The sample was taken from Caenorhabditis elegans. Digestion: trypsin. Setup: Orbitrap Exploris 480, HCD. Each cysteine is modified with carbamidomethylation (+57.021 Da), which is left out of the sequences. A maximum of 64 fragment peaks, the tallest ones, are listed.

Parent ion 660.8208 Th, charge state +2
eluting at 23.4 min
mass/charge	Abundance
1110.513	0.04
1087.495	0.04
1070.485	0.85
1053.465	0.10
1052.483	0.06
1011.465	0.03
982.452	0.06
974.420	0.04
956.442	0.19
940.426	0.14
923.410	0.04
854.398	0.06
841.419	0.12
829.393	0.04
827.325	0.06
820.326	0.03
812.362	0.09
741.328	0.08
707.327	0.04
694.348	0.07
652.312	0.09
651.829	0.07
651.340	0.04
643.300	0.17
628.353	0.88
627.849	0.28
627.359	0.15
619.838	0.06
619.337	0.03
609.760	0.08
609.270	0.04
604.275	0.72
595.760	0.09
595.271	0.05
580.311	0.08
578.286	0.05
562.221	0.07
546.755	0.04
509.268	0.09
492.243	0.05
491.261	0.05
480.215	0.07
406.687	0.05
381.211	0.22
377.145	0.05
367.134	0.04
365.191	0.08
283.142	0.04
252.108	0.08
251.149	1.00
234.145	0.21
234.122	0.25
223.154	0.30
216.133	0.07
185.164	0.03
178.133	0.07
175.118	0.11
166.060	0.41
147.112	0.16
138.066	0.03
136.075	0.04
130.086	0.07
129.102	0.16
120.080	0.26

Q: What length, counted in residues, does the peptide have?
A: Its length is 11 residues.

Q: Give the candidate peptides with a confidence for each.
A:
1) LHNDFNAQFSK, confident

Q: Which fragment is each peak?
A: imm F (120.080); y1-H2O (129.102); y1-NH3 (130.086); y1 (147.112); y2-H2O (216.133); a2 (223.154); y2 (234.145); b2 (251.149); internal HN (252.108); b3 (365.191); internal HND (367.134); internal NDF (377.145); y3 (381.211); b7²⁺ (406.687); b4 (480.215); y4-H2O (491.261); y4-NH3 (492.243); y4 (509.268); y5 (580.311); y10-H2O²⁺ (595.271); y10-NH3²⁺ (595.760); y10²⁺ (604.275); b5-H2O (609.270); y6 (694.348); b6 (741.328); b7 (812.362); y7 (841.419); b8 (940.426); y8 (956.442); y9-H2O (1052.483); y9-NH3 (1053.465); y9 (1070.485); b9 (1087.495)

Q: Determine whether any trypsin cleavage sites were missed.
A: No missed sites.

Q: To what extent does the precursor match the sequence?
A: Using the theoretical m/z of 660.8202, one obtains an error of +0.9 ppm.

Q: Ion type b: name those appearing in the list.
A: b2, b3, b4, b6, b7, b8 and b9.

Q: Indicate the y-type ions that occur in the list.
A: y1, y2, y3, y4, y5, y6, y7, y8, y9 and y10.